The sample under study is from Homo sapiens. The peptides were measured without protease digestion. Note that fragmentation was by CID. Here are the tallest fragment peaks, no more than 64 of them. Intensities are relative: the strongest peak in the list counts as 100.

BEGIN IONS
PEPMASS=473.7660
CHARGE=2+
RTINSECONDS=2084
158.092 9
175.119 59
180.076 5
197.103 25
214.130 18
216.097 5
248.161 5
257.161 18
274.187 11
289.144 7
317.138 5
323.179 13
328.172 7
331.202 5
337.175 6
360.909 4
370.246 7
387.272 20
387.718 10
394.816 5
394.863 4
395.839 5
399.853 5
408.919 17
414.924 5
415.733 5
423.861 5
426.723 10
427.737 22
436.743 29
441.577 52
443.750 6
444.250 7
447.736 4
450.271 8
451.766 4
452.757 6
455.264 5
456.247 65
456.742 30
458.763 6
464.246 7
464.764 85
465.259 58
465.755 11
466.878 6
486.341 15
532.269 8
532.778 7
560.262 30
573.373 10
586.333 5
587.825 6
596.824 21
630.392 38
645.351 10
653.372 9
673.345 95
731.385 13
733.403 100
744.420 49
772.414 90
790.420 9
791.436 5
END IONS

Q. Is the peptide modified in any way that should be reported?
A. Negative.

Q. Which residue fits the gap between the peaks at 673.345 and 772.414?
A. The gap equals 99.069 and corresponds to valine (V), which has a residue mass of 99.068.

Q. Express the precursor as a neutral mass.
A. 945.517 Da, obtained as 2 × (m/z − 1.00728).

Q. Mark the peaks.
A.
y1 +R 175.119
y2 +V 274.187
y3 +L 387.272
y4 +V 486.341
y5 +S 573.373
y6 +G 630.392
y7 +C 733.403
b2 +GR 214.130
b3 +C 317.138
b6 +GSV 560.262
b7 +L 673.345
b7++ 337.175
b8 +V 772.414
y1-NH3 158.092
y2-NH3 257.161
y3-NH3 370.246
y8-NH3++ 436.743
b2-NH3 197.103
b7-H2O++ 328.172
a3 289.144
a6 532.269
a7 645.351
a8 744.420
precursor-H2O++ 464.764

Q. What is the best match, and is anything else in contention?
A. GRCGSVLVR
Est. probability: 99%
Lower-ranked matches: none close